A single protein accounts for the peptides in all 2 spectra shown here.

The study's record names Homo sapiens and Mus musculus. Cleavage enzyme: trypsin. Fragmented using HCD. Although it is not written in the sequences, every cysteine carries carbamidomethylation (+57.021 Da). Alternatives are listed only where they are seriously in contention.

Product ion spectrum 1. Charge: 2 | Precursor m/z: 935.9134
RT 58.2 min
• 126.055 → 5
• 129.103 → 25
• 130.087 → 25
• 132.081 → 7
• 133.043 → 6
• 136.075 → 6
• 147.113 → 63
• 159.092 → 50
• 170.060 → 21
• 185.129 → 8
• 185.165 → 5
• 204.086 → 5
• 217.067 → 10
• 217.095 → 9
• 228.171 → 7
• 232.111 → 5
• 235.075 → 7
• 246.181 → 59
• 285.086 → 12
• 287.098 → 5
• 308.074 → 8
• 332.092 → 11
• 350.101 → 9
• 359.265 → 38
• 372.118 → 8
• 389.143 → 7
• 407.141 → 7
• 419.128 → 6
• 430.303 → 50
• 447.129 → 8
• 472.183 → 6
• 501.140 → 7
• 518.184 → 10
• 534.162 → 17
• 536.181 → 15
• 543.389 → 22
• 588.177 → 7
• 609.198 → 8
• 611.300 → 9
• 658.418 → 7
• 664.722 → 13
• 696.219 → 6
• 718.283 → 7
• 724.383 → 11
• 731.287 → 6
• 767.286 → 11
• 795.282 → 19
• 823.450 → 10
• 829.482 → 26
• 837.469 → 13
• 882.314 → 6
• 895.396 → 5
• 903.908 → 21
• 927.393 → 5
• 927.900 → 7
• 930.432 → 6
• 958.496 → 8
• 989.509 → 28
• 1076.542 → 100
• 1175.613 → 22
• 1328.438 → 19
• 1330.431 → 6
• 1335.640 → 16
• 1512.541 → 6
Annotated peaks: 1076.542 y10; 147.113 y1; 246.181 y2; 430.303 y4; 159.092 imm. W; 359.265 y3; 989.509 y9; 829.482 y8; 130.087 y1-NH3; 129.103 y1-H2O; 543.389 y5; 1175.613 y11; 903.908 precursor-CH4SO^2; 1328.438 b11; 795.282 b6; 1335.640 y12; 536.181 b4; 285.086 b2-NH3; 332.092 int. N(+0.98)SM(+15.99)-H2O; 767.286 a6; 217.067 int. SM(+15.99)-H2O; 350.101 int. N(+0.98)SM(+15.99); 185.129 int. IA; 372.118 b3-NH3; 447.129 int. CGND; 308.074 int. M(+15.99)C; 389.143 b3; 228.171 y2-H2O; 927.900 precursor-NH3^2 iso1; 658.418 y6; 235.075 int. SM(+15.99); 407.141 int. M(+15.99)CV; 696.219 b5; 882.314 b7; 133.043 imm. C(cam); 731.287 b6-CH4SO; 472.183 b4-CH4SO; 287.098 int. GND; 927.393 precursor-NH3^2
Likeliest peptide: WN(+0.98)SM(+15.99)CVSCGNDIALVK
Confidence in the match: firm, 99%
Other contenders: -

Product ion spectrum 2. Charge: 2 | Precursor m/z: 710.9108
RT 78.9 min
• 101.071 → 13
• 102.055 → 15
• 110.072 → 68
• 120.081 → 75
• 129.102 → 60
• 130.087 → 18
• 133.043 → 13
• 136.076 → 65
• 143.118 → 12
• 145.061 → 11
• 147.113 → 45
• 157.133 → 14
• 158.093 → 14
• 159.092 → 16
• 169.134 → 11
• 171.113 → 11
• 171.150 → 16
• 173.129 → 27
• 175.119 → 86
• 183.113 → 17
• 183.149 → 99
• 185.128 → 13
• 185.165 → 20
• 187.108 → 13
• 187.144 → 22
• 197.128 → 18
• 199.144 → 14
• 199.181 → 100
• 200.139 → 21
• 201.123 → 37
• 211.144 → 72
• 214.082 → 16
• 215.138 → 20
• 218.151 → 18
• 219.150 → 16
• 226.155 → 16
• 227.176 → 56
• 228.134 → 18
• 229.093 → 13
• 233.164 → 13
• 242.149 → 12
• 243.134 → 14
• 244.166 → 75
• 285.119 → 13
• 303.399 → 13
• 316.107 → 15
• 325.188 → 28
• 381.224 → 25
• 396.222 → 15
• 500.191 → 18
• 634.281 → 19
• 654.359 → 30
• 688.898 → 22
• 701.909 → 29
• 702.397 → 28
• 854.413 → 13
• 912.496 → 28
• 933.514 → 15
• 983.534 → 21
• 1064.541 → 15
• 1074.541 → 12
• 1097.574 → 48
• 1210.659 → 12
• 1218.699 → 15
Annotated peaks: 183.149 a2; 120.081 imm. F; 244.166 y2; 211.144 b2; 110.072 imm. H; 129.102 y1-H2O; 1097.574 y10; 147.113 y1; 654.359 y12^2; 912.496 y8; 325.188 int. PIN; 381.224 y3; 983.534 y9; 130.087 y1-NH3; 226.155 y2-H2O; 396.222 int. PINA; 1210.659 y11
Likeliest peptide: IPINAGDLFVHPK
Confidence in the match: good, 90%
Other contenders: -

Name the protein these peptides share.
Chymotrypsin-like elastase family member 3B (Cela3b, Q9CQ52, Mus musculus).

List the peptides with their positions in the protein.
IPINAGDLFVHPK (99-111), WNSMCVSCGNDIALVK (112-127).

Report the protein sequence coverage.
Residues covered: 29; residues in the protein: 269; coverage: 11%.